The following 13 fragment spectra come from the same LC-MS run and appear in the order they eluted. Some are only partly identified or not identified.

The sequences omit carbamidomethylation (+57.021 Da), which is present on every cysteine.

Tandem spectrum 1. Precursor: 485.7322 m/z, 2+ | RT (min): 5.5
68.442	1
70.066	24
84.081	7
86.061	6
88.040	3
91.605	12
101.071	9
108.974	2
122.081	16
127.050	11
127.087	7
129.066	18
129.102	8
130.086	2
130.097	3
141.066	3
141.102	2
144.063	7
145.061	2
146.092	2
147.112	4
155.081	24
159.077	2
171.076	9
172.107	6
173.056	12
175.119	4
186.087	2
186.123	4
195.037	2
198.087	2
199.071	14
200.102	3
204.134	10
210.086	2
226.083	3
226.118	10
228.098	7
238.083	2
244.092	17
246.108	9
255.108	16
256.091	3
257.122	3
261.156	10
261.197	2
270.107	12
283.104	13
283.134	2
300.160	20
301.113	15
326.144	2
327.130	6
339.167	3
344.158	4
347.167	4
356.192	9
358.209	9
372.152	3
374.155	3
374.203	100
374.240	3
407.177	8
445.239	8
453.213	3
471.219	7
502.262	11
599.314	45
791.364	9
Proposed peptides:
1. GDAGAPGAP(ox)GGK (75%)
Peak labels:
immonium P	70.066
immonium K-NH3	84.081
immonium D	88.040
int AG-CO	101.071
int PG-CO	127.087
int AG	129.066
y1-H2O	129.102
y1-NH3	130.086
a2	145.061
y1	147.112
int PG	155.081
int P(ox)G	171.076
b2	173.056
y2-H2O	186.123
int AGA	200.102
y2	204.134
b3-H2O	226.083
int GAP	226.118
int P(ox)GG	228.098
b3	244.092
y3	261.156
b4-H2O	283.104
y7++	300.160
b4	301.113
int PGAP(ox)	339.167
a5	344.158
y4-H2O	356.192
b5	372.152
y4	374.203
y5	445.239
y6	502.262
y7	599.314

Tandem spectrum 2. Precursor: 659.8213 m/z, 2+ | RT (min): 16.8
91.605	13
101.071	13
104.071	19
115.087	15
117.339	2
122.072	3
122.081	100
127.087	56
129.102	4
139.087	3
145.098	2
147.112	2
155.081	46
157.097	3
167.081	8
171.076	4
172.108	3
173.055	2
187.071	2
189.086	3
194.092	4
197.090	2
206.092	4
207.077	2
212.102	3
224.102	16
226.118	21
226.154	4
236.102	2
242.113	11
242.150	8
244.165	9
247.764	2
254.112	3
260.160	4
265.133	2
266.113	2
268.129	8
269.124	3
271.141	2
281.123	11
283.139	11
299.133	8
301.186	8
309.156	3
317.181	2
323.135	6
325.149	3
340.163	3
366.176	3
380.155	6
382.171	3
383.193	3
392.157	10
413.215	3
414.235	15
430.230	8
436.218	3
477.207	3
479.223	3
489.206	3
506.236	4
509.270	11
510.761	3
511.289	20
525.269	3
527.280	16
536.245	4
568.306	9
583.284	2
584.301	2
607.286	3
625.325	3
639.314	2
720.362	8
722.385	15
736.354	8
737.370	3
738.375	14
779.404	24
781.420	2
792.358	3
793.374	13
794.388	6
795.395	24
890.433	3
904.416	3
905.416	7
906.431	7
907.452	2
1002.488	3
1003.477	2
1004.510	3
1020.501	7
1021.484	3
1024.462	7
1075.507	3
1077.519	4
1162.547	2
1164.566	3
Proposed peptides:
1. GPSGPQGP(ox)GGPP(ox)GPK (60%)
2. GPSGPQGPGGP(ox)P(ox)GPK (10%)
These differ only in where the modification sits.
Peak labels for the first candidate:
immonium Q	101.071
a2	127.087
y1-H2O	129.102
y1	147.112
b2	155.081
int GGP	212.102
b3-H2O	224.102
y2-H2O	226.154
b3	242.113
y2	244.165
int GPP(ox)	268.129
a4	271.141
b4-H2O	281.123
int GPQ	283.139
b4	299.133
y3	301.186
int P(ox)GGP	325.149
int GPQG	340.163
y4	414.235
b6-H2O	506.236
y11++	510.761
y5	511.289
y6	568.306
y7	625.325
y8	738.375
y9	795.395
b11	905.416
y10-NH3	906.431
y11-NH3	1003.477
y11	1020.501
y12	1077.519
y13	1164.566

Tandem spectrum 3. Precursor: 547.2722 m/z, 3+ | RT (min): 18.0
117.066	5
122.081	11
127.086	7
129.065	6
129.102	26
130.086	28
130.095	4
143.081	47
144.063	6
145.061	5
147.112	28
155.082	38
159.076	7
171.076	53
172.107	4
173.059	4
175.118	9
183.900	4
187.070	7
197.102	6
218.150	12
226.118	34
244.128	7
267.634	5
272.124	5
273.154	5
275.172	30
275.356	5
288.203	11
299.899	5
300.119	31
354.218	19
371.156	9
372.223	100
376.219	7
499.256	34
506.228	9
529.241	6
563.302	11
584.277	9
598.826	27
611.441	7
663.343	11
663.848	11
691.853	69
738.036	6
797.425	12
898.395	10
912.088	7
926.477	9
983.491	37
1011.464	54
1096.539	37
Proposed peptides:
1. GSP(ox)GEAGRP(ox)GEAGLPGAK (75%)
Peak labels:
a2	117.066
y1-H2O	129.102
y1-NH3	130.086
b2	145.061
y1	147.112
y2	218.150
int PGA	226.118
y3	275.172
int P(ox)GE	300.119
int P(ox)GEA	371.156
y4	372.223
y16+++	499.256
y12++	563.302
int P(ox)GEAGR	584.277
y13++	598.826
y14++	663.343
y14++ isotope	663.848
y15++	691.853
b10	898.395

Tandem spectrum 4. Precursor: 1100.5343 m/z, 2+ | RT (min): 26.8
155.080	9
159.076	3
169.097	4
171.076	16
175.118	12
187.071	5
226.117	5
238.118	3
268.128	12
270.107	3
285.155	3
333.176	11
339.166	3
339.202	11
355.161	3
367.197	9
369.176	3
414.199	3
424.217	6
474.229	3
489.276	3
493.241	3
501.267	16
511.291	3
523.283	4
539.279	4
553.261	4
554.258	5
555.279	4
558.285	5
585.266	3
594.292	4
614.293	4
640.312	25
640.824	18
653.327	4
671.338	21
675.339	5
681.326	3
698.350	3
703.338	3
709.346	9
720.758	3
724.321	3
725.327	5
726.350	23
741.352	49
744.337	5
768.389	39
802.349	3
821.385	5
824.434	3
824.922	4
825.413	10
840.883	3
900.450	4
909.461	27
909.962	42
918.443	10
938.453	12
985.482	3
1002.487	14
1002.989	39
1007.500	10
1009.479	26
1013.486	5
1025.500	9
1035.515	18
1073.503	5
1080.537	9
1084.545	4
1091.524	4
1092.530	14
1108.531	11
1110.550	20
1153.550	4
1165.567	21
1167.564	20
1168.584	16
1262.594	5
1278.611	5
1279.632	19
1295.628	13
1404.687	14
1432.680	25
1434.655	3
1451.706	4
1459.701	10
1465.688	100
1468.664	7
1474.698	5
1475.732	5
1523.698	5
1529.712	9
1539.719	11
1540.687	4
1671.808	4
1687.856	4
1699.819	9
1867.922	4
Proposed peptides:
1. GETGPAGRPGEVGPP(ox)GPP(ox)GPAGEK (75%)
Peak labels:
a2	159.076
b2	187.071
int GPA	226.117
int GPP(ox)	268.128
b3-H2O	270.107
y3	333.176
int P(ox)GPA	339.166
int PAGE	355.161
int VGPP(ox)	367.197
int PP(ox)GPAG	493.241
y5	501.267
y6	558.285
y7-H2O	653.327
y7	671.338
b8	726.350
y8	768.389
y9	825.413
y10	938.453
y22++	1007.500
b11	1009.479
y11	1035.515
a12	1080.537
p-H2O++	1091.524
y12	1092.530
b12	1108.531
b13	1165.567
b14	1262.594
a16	1404.687
b16	1432.680
y16	1474.698
b17	1529.712
a19	1671.808
y18	1687.856
b19	1699.819
b21	1867.922

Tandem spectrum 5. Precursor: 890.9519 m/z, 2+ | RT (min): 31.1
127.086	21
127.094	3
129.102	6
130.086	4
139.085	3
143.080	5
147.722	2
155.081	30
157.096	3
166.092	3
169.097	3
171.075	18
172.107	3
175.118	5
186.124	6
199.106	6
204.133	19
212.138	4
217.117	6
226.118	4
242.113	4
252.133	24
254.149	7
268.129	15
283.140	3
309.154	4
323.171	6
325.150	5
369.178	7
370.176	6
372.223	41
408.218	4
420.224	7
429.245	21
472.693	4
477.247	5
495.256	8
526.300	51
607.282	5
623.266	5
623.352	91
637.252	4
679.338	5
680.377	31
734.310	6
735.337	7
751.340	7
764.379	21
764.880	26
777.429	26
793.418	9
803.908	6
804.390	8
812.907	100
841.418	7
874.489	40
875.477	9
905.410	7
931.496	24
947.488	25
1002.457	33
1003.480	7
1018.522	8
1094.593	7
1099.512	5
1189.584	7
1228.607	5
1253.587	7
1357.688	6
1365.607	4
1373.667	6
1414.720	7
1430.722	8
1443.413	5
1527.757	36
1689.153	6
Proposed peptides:
1. VGPPGPSGNAGPP(ox)GPPGPAGK (40%)
2. VGPP(ox)GPSGNAGPPGPPGPAGK (25%)
These differ only in where the modification sits.
Peak labels for the first candidate:
int GP-CO	127.086
a2	129.102
y1-NH3	130.086
b2-H2O	139.085
int P(ox)G-CO	143.080
int GP	155.081
b2	157.096
int PA	169.097
int P(ox)G	171.075
y2-H2O	186.124
y2	204.133
int AGP	226.118
int GPS	242.113
int GPP	252.133
b3	254.149
int GPP(ox)	268.129
int GPAG	283.140
int GPPG	309.154
int PGPA	323.171
int GPP(ox)G	325.150
y4	372.223
b5	408.218
int PPGPA	420.224
y5	429.245
int PPGPAG	477.247
y6	526.300
y7	623.352
y8	680.377
y18++	764.379
y18++ isotope	764.880
y9	793.418
y19-H2O++	803.908
y19-NH3++	804.390
y19++	812.907
y20++	841.418
y11	947.488
y12	1018.522
y14	1189.584
y16	1373.667
y17	1430.722
y18	1527.757

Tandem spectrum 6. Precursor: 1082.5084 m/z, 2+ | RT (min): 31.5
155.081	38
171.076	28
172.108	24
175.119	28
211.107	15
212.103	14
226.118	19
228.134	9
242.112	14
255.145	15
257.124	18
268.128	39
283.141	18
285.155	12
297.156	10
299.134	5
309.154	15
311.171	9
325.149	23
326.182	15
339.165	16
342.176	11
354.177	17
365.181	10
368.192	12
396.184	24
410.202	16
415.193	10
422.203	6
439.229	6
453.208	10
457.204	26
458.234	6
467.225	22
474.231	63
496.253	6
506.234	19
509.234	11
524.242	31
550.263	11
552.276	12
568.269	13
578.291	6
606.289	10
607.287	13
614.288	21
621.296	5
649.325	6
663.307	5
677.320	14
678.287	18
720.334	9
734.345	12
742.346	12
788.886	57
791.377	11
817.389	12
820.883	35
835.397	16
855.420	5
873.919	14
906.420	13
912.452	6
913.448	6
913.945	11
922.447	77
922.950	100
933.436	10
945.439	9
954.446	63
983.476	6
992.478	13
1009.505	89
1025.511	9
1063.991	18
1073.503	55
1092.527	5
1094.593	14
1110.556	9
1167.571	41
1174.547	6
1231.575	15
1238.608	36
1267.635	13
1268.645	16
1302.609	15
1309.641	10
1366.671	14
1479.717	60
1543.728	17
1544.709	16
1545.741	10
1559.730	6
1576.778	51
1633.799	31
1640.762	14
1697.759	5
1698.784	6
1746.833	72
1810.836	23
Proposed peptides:
1. GAAGPP(ox)GPP(ox)GAAGTPGLQGM(ox)P(ox)GER (65%)
2. GAAGPP(ox)GPP(ox)GAAGTP(ox)GLQGMP(ox)GER (10%)
These differ only in where the modification sits.
Peak labels for the first candidate:
a3	172.108
y1	175.119
int AGP	226.118
int P(ox)GA	242.112
b4	257.124
int GPP(ox)	268.128
int AAGP	297.156
int GPP(ox)G	325.149
a5	326.182
int AGPP(ox)	339.165
b5	354.177
int PP(ox)GP	365.181
int PP(ox)GAA	410.202
a6	439.229
y4-NH3	457.204
b6	467.225
y4	474.231
a7	496.253
b7-H2O	506.234
int P(ox)GPP(ox)GA	509.234
b7	524.242
y12-H2O++	607.287
y6-CH4SO	614.288
b8	621.296
y6	678.287
b9	734.345
y7-CH4SO	742.346
y17-CH4SO++	788.886
b10	791.377
y17++	820.883
y9-CH4SO	912.452
y9-CH4SO isotope	913.448
y20-CH4SO++	922.447
y20-CH4SO++ isotope	922.950
b12	933.436
y20-H2O++	945.439
y20++	954.446
y10-CH4SO	1009.505
y10	1073.503
y11-CH4SO	1110.556
y12-CH4SO	1167.571
y11	1174.547
y12	1231.575
y13-CH4SO	1238.608
y13	1302.609
y14-CH4SO	1309.641
y15-CH4SO	1366.671
y16-CH4SO	1479.717
b19	1543.728
y17-CH4SO	1576.778
y17	1640.762
y19-CH4SO	1746.833
y19	1810.836

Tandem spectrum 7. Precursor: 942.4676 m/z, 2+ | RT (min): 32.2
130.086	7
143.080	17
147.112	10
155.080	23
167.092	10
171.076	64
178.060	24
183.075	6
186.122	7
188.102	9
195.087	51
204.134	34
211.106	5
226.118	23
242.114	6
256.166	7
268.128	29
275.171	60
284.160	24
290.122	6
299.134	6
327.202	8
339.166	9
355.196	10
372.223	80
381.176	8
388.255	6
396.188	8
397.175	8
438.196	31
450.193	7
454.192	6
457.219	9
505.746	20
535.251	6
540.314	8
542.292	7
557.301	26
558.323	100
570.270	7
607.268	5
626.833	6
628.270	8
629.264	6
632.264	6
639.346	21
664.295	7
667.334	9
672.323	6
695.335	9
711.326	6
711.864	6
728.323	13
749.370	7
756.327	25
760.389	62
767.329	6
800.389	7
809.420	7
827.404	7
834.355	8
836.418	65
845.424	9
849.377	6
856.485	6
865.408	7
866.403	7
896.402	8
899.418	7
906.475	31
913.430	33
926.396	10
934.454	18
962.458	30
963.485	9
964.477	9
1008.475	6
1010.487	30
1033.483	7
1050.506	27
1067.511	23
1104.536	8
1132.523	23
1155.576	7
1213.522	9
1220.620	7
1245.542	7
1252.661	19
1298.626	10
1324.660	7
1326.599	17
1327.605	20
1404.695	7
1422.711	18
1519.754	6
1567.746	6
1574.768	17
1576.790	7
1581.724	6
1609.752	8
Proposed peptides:
1. GHP(ox)GPP(ox)GPP(ox)GEQGLP(ox)GLAGK (70%)
Peak labels:
y1-NH3	130.086
y1	147.112
a2	167.092
y2-H2O	186.122
b2	195.087
y2	204.134
int P(ox)GP	268.128
y3	275.171
int GLP(ox)	284.160
b3-H2O	290.122
int P(ox)GLA	355.196
int P(ox)GPP(ox)	381.176
y4	388.255
int P(ox)GPP(ox)G	438.196
int P(ox)GPP(ox)GP	535.251
y6	558.323
b13++	607.268
y13++	626.833
b8-H2O	711.326
y15++	711.864
y16++	760.389
y18-H2O++	836.418
y18++	845.424
y9	856.485
b13	1213.522
y13	1252.661
b14	1326.599
b14 isotope	1327.605
y15-H2O	1404.695
y15	1422.711
y17	1576.790
b17	1609.752

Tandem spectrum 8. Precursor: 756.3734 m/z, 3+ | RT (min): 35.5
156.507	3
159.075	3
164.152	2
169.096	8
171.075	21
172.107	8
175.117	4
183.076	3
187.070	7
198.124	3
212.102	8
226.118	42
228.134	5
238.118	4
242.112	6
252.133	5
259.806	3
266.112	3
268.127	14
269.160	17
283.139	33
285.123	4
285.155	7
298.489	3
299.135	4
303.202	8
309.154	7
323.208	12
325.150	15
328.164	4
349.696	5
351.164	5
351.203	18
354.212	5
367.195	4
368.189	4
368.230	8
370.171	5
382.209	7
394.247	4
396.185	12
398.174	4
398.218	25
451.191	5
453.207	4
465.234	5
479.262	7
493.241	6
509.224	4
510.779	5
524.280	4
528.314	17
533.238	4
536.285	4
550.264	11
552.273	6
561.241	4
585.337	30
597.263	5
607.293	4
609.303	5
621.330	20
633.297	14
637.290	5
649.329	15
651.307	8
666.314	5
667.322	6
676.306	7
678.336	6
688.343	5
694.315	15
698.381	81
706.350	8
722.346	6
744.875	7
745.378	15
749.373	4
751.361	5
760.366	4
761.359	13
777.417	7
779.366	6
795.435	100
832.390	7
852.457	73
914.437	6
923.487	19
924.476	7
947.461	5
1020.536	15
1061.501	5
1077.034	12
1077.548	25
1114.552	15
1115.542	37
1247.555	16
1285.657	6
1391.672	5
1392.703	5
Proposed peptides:
1. GEGGPPGVAGPP(ox)GGSGPAGPP(ox)GPQGVK (65%)
2. GEGGPPGVAGP(ox)PGGSGPAGPP(ox)GPQGVK (5%)
These differ only in where the modification sits.
Peak labels for the first candidate:
a2	159.075
int PA	169.096
int P(ox)G	171.075
b2	187.070
int PQ-CO	198.124
int GGP	212.102
int PQ	226.118
int GVA	228.134
int SGP	242.112
int GPP	252.133
int GPP(ox)	268.127
int GPQ	283.139
int QGV	285.155
int GSGP	299.135
y3	303.202
int GGPP	309.154
int GPP(ox)G	325.150
y7++	349.696
int PPGV	351.203
a5	370.171
int PQGV	382.209
int P(ox)GPQ	396.185
b5	398.174
y8++	398.218
int P(ox)GPQG	453.207
int PPGVAG	479.262
int PP(ox)GPQ	493.241
y11++	510.779
y5	528.314
int PP(ox)GPQG	550.264
int P(ox)GPQGV	552.273
y6	585.337
b8-H2O	633.297
b8	651.307
y7	698.381
b9	722.346
y17++	744.875
b10-H2O	761.359
b10	779.366
y8	795.435
y9	852.457
y10	923.487
y11	1020.536
y12	1077.548
b16	1247.555
y16	1391.672

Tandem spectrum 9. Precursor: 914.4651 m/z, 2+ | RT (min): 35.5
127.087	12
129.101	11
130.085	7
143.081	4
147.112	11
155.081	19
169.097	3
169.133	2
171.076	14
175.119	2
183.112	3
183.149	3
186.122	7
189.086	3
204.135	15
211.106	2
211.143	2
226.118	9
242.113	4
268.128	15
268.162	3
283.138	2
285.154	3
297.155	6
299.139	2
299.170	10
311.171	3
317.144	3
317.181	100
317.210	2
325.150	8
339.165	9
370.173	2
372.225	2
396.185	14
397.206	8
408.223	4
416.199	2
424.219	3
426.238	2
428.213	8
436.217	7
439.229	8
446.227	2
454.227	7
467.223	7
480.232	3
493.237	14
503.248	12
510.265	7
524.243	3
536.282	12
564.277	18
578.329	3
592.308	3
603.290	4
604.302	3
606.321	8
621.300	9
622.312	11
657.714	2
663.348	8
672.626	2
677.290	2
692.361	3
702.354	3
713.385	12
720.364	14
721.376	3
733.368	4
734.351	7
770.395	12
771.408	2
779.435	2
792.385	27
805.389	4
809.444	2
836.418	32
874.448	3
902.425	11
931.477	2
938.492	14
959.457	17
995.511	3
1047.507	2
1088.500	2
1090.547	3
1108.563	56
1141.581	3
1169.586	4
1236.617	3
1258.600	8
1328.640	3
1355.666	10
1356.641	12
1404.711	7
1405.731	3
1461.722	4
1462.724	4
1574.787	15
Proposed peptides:
1. VGPP(ox)GPAGAP(ox)GPAGPLGEP(ox)GK (90%)
Peak labels:
int GP-CO	127.087
a2	129.101
y1-NH3	130.085
int P(ox)G-CO	143.081
y1	147.112
int GP	155.081
int PA	169.097
int P(ox)G	171.076
int PP(ox)-CO	183.112
int PL-CO	183.149
y2-H2O	186.122
y2	204.135
int PP(ox)	211.106
int PL	211.143
int GPA	226.118
int GAP(ox)	242.113
int GPP(ox)	268.128
int GPAG	283.138
int PAGA	297.155
y3-H2O	299.170
y3	317.181
int GPP(ox)G	325.150
int P(ox)GPA	339.165
int P(ox)GPAG	396.185
int PLGE	397.206
b5	424.219
y4-H2O	428.213
int PP(ox)GPA	436.217
y4	446.227
int P(ox)GPAGA	467.223
int PP(ox)GPAG	493.237
y5	503.248
b7	592.308
b9-H2O	702.354
y7	713.385
b9	720.364
y8	770.395
y19++	836.418
y10	938.492
y11	995.511
y12-H2O	1090.547
y12	1108.563
y14	1236.617
y16	1404.711
y17	1461.722
y17 isotope	1462.724
y18	1574.787

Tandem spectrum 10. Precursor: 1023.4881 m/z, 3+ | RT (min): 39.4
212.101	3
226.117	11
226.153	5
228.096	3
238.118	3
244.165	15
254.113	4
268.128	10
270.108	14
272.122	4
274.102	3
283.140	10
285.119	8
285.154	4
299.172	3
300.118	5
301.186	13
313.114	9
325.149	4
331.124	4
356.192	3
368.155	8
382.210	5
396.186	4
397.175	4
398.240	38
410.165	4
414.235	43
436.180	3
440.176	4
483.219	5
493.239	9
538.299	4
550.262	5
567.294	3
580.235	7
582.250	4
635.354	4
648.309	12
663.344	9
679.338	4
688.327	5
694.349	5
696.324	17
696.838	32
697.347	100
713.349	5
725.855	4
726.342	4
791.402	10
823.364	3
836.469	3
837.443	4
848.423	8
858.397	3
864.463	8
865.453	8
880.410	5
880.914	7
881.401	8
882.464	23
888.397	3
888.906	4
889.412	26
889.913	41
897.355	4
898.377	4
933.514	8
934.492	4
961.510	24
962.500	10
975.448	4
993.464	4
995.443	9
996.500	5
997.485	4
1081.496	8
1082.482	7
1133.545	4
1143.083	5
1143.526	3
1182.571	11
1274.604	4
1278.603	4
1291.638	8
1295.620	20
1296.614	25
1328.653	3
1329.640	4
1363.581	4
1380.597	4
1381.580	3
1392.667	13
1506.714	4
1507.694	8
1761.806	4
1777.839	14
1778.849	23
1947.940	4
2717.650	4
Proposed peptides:
1. GDTGPP(ox)GPQGLQGLP(ox)GTGGPP(ox)GENGKP(ox)GEPGPK (35%)
2. GDTGPP(ox)GPQGLQGLP(ox)GTGGPP(ox)GENGKPGEP(ox)GPK (30%)
These differ only in where the modification sits.
Peak labels for the first candidate:
int GGP	212.101
int PQ	226.117
y2-H2O	226.153
y2	244.165
int P(ox)GT-H2O	254.113
int GPP(ox)	268.128
int P(ox)GT	272.122
b3	274.102
int GPQ	283.140
int QGL	299.172
int P(ox)GE	300.118
y3	301.186
b4-H2O	313.114
int GPP(ox)G	325.149
b4	331.124
int GLQG	356.192
int P(ox)GPQ	396.186
y4	398.240
b5-H2O	410.165
int P(ox)GTGGP	483.219
int PP(ox)GPQ	493.239
int PP(ox)GPQG	550.262
b7-H2O	580.235
y13++	648.309
y7-H2O	679.338
y14-NH3++	688.327
y14++	696.838
y7	697.347
b9	823.364
y9-H2O	864.463
y9-NH3	865.453
y19-H2O++	880.410
y19-NH3++	880.914
y9	882.464
y19++	889.412
y19++ isotope	889.913
b11-H2O	975.448
b11	993.464
y10	996.500
y12	1182.571
b14-NH3	1274.604
y13-NH3	1278.603
b14	1291.638
y13	1295.620
y13 isotope	1296.614
y14	1392.667
y16	1506.714
y19	1777.839
y19 isotope	1778.849
y21	1947.940

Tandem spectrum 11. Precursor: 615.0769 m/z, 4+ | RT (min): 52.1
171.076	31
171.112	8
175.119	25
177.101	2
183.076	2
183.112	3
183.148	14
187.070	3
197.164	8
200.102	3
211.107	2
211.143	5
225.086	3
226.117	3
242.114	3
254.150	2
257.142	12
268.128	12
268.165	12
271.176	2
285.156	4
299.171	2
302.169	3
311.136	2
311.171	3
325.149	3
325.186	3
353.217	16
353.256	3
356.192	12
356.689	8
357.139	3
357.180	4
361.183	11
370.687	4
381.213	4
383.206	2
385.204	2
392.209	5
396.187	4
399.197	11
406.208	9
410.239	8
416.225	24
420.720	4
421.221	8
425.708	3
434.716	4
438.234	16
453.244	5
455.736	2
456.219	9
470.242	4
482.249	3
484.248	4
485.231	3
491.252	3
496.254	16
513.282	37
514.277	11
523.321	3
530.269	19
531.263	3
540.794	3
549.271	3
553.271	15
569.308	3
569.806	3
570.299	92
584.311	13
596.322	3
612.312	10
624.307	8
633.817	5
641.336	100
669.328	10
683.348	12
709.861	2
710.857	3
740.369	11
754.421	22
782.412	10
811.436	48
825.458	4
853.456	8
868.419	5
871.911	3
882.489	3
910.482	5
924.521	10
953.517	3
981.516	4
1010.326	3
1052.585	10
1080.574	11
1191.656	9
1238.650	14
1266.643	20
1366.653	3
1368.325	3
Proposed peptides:
1. GERGLP(ox)GVAGAVGEP(ox)GPLGIAGPP(ox)GAR (60%)
2. GERGLP(ox)GVAGAVGEPGP(ox)LGIAGPP(ox)GAR (10%)
These differ only in where the modification sits.
Peak labels for the first candidate:
int P(ox)G	171.076
int GL	171.112
y1	175.119
int PP(ox)-CO	183.112
int PL-CO	183.148
b2	187.070
y4-NH3++	200.102
int PP(ox)	211.107
int PL	211.143
int AGP	226.117
int P(ox)GA	242.114
b5++	257.142
int P(ox)GP	268.128
int GPL	268.165
int GVAG	285.156
int VAGA	299.171
int GPP(ox)G	325.149
int GPLG	325.186
int GEP(ox)G	357.139
int P(ox)GPL	381.213
y4-NH3	399.197
y4	416.225
int P(ox)GPLG	438.234
b10++	455.736
b11-H2O++	482.249
b11++	491.252
b5-NH3	496.254
b5	513.282
b12++	540.794
y6-NH3	553.271
b13++	569.308
b13++ isotope	569.806
y6	570.299
y13++	596.322
y7-NH3	624.307
b14++	633.817
y7	641.336
b7	683.348
b16-H2O++	709.861
y8	754.421
b8	782.412
y9	811.436
a9	825.458
b9	853.456
b10	910.482
y10	924.521
a11	953.517
b11	981.516
a12	1052.585
b12	1080.574
y13	1191.656
a14	1238.650
b14	1266.643

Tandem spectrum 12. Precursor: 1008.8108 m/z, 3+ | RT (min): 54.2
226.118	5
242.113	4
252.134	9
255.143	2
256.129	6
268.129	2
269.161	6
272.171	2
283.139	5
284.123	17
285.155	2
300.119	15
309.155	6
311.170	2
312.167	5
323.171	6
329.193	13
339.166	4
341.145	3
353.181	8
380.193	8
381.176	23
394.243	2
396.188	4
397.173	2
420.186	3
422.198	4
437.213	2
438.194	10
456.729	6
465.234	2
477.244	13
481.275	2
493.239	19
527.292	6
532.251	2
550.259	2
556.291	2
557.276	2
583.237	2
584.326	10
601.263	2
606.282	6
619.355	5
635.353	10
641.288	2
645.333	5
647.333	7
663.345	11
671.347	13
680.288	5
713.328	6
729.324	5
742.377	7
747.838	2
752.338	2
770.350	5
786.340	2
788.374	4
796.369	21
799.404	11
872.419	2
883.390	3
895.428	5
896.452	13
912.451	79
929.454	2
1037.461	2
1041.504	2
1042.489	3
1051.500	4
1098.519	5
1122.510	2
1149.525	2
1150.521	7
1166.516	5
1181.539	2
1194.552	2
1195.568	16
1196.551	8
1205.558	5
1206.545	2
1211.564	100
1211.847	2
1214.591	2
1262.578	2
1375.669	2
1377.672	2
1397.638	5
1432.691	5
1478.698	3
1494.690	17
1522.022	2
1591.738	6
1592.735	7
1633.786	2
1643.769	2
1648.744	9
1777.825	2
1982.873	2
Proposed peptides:
1. GPPGP(ox)AGAPGPQGFQGNPGEPGEPGVSGPMGPR as its M+1 isotope (15%)
2. GPP(ox)GPAGAPGPQGFQGNPGEPGEPGVSGPMGPR as its M+1 isotope (10%)
These differ only in where the modification sits.
Peak labels for the first candidate:
b3	252.134
y2-NH3	255.143
y2	272.171
b4	309.155
y3-NH3	312.167
y3	329.193
b5	422.198
b6	493.239
b7-H2O	532.251
b7	550.259
y5	557.276
y16-NH3++	752.338
b11	872.419

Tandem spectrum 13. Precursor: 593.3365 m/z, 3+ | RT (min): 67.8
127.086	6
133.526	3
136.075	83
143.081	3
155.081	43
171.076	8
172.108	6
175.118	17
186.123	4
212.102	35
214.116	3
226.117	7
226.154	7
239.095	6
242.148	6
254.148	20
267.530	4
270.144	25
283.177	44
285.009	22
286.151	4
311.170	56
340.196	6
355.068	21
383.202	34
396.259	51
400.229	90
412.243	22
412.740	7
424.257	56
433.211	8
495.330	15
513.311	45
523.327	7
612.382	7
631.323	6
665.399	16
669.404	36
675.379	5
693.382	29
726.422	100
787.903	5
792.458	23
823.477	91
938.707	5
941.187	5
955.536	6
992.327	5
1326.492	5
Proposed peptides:
1. VPGVGLP(ox)GVYPGGVLPGAR (65%)
2. VP(ox)GVGLPGVYPGGVLPGAR (10%)
These differ only in where the modification sits.
Peak labels for the first candidate:
int PG-CO	127.086
immonium Y	136.075
int P(ox)G-CO	143.081
int PG	155.081
int P(ox)G	171.076
y1	175.118
int PGG	212.102
int GVG	214.116
int PGA	226.117
a3	226.154
b3	254.148
int P(ox)GV	270.144
y3-NH3	286.151
int PGVG	311.170
y4-NH3	383.202
y4	400.229
y9++	412.243
int PGVGL	424.257
a6	495.330
y5	513.311
b6	523.327
y6	612.382
a8	665.399
y7	669.404
b8-H2O	675.379
b8	693.382
y8	726.422
b9	792.458
y9	823.477
b10	955.536

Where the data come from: The sample derives from Homo sapiens. The sample: material: skin, hip; extract: insoluble ECM fraction (CNBr digest). Proteolytic enzyme: trypsin. Fragmentation: HCD; instrument: LTQ Orbitrap Velos.